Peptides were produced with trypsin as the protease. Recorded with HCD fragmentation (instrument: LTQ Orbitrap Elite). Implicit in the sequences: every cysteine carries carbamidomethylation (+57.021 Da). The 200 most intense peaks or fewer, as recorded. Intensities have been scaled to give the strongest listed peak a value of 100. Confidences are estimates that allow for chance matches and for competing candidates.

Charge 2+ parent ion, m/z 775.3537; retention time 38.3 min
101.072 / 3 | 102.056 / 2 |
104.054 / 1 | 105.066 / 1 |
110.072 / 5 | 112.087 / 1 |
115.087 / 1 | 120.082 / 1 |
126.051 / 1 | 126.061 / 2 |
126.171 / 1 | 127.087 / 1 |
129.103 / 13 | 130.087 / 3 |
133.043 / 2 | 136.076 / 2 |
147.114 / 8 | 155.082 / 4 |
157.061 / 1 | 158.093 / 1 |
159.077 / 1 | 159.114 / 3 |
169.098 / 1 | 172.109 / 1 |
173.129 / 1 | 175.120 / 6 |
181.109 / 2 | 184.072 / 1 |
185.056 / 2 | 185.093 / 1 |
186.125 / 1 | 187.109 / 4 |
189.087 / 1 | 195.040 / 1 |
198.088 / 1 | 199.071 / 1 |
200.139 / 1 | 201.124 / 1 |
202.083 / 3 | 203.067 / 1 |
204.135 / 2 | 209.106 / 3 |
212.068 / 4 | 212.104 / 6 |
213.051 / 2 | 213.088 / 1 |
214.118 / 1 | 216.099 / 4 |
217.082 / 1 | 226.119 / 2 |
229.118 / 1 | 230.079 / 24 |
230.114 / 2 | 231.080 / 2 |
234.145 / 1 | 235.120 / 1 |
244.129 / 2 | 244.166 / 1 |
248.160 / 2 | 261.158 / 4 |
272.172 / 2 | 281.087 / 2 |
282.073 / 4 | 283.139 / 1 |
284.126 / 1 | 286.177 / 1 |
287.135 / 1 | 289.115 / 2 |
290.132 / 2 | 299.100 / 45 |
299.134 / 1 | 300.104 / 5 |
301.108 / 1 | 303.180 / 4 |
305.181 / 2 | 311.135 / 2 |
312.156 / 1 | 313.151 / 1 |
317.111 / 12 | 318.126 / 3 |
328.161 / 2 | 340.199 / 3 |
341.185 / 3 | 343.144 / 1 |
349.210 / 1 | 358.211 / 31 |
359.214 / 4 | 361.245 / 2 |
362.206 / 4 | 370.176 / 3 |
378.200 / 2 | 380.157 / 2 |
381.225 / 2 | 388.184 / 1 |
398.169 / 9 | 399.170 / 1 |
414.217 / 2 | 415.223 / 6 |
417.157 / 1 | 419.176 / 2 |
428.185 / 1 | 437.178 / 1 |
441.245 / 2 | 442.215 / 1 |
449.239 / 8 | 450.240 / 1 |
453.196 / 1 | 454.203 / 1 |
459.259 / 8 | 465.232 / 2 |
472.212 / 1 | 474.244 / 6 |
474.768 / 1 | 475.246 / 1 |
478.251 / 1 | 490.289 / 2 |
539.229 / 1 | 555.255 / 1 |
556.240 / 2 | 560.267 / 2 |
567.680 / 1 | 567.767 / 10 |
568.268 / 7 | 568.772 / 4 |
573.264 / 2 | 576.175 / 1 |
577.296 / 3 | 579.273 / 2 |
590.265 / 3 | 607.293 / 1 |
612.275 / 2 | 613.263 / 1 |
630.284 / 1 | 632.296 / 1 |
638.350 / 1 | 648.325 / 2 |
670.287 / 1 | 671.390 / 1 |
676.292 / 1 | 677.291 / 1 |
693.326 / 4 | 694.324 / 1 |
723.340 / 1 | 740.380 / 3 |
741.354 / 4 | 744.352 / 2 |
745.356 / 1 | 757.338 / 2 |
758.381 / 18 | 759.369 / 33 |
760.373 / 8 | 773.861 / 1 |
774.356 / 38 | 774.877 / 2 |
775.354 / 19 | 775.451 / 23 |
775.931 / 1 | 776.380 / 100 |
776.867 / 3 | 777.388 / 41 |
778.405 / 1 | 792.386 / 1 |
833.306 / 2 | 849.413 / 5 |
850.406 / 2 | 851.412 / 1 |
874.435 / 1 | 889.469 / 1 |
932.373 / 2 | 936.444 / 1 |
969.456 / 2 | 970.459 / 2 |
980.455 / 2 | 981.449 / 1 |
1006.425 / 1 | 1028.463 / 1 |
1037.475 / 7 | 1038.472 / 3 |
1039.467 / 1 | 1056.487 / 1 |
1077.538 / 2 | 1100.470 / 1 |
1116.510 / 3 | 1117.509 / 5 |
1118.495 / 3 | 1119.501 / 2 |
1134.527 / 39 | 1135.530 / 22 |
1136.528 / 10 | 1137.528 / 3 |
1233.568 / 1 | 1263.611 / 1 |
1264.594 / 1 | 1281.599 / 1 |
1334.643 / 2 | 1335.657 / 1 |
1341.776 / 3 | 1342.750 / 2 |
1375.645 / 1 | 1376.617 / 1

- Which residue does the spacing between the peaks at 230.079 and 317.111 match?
  The gap equals 87.032 and corresponds to serine (S), which has a residue mass of 87.032.

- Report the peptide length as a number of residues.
  Its length is 16 residues.

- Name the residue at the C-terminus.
  Lysine, written K.

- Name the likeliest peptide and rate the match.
  NDSVPGMGVNNSSGSK (98%)

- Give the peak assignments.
  104.054 (imm M) | 129.103 (y1-H2O) | 130.087 (y1-NH3) | 147.114 (y1) | 202.083 (a2) | 212.068 (b2-H2O) | 213.051 (b2-NH3) | 230.079 (b2) | 231.080 (b2 isotope) | 234.145 (y2) | 289.115 (a3) | 299.100 (b3-H2O) | 300.104 (b3-H2O isotope) | 301.108 (b3-H2O 2nd isotope) | 317.111 (b3) | 328.161 (int VNN) | 341.185 (int SVPG) | 343.144 (int PGMG) | 378.200 (y4) | 388.184 (y8-NH3++) | 398.169 (b4-H2O) | 399.170 (b4-H2O isotope) | 442.215 (int PGMGV) | 465.232 (y5) | 567.767 (y12++) | 568.268 (y12++ isotope) | 568.772 (y12++ 2nd isotope) | 579.273 (y6) | 676.292 (y7-NH3) | 693.326 (y7) | 694.324 (y7 isotope) | 775.354 (parent++) | 792.386 (y8) | 849.413 (y9) | 980.455 (y10) | 981.449 (y10 isotope) | 1037.475 (y11) | 1038.472 (y11 isotope) | 1039.467 (y11 2nd isotope) | 1116.510 (y12-H2O) | 1117.509 (y12-NH3) | 1134.527 (y12) | 1135.530 (y12 isotope) | 1136.528 (y12 2nd isotope) | 1137.528 (y12 3rd isotope)

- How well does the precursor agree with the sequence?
  Theoretical m/z = 775.3492, thus error = +5.8 ppm.

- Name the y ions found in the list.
  y1, y2, y4, y5, y6, y7, y8, y9, y10, y11 and y12.

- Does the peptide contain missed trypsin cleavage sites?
  None present.

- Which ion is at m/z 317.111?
  Ion: b3. m/z: 317.111. Corresponds to the first 3 residues (NDS), charge 1+.